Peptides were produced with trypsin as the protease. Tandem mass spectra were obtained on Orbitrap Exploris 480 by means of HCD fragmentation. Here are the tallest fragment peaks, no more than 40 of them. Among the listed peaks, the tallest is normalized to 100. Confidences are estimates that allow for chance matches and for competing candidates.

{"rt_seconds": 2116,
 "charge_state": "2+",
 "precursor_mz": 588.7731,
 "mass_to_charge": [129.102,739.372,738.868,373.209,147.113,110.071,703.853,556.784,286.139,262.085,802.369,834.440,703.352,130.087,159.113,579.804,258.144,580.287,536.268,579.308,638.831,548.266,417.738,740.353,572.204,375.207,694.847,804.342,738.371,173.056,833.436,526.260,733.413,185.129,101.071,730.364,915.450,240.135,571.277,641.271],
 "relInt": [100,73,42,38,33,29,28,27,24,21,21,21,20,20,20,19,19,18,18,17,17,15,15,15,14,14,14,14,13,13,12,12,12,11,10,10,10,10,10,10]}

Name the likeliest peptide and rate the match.
M(ox)NIEHYPEK
Probability correct: 99%

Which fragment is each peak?
110.071 imm(H), 129.102 y(1)-H2O, 130.087 y(1)-NH3, 147.113 y(1), 258.144 y(2)-H2O, 262.085 b(2), 373.209 y(3), 536.268 y(4), 641.271 b(5), 802.369 y(6), 804.342 b(6), 915.450 y(7)